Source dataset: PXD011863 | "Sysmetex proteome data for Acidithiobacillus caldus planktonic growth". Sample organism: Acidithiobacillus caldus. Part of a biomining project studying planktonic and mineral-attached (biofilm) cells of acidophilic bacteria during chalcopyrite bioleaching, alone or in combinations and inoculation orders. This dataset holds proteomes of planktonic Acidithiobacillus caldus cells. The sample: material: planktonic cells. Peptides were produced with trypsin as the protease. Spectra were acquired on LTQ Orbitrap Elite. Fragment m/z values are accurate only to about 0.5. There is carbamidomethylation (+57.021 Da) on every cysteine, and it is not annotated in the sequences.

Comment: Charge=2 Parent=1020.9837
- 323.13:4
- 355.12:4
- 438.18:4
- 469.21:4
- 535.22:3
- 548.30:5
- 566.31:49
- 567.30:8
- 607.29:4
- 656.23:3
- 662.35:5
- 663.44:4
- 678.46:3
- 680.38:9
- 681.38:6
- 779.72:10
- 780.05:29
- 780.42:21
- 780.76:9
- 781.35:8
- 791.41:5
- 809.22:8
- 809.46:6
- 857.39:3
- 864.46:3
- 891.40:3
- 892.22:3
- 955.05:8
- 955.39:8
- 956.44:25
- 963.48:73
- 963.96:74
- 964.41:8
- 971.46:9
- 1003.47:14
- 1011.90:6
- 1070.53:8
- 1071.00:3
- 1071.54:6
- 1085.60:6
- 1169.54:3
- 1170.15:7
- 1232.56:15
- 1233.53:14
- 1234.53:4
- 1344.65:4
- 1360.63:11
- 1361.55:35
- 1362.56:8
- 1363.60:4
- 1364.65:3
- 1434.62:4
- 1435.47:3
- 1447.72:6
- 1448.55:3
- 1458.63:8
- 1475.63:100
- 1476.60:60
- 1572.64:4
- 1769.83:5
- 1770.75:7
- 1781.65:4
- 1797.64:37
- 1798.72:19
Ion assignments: 355.12 -> y3-NH3, 469.21 -> y4, 548.30 -> y5-H2O, 566.31 -> y5, 567.30 -> y5 isotope, 607.29 -> b5, 662.35 -> y6-H2O, 678.46 -> b6, 680.38 -> y6, 809.22 -> b7, 956.44 -> b8, 963.96 -> y16++, 971.46 -> y8, 1011.90 -> precursor-H2O++, 1070.53 -> b9, 1085.60 -> y9, 1232.56 -> y10, 1233.53 -> b10, 1234.53 -> b10 isotope, 1344.65 -> b11-NH3, 1361.55 -> b11, 1362.56 -> b11 isotope, 1434.62 -> y12, 1435.47 -> y12 isotope, 1447.72 -> a12, 1458.63 -> b12-NH3, 1475.63 -> b12, 1476.60 -> b12 isotope, 1572.64 -> b13, 1797.64 -> b15, 1798.72 -> b15 isotope
ID: DRATYAMFNYQNPPQPK (near certain, 99%)
Modified residues: none | Calculated mass: 2039.9523 Da | Precursor mass error: +0.2 ppm | Matched intensity: 65% | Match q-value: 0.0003 | From protein: Pyridine nucleotide-disulfide oxidoreductase (BAE27_14020, A0A1E7YZ70) | Species: Acidithiobacillus caldus | Order not fixed by the main ion series: R2-Y5, P14-Q15, P16-K17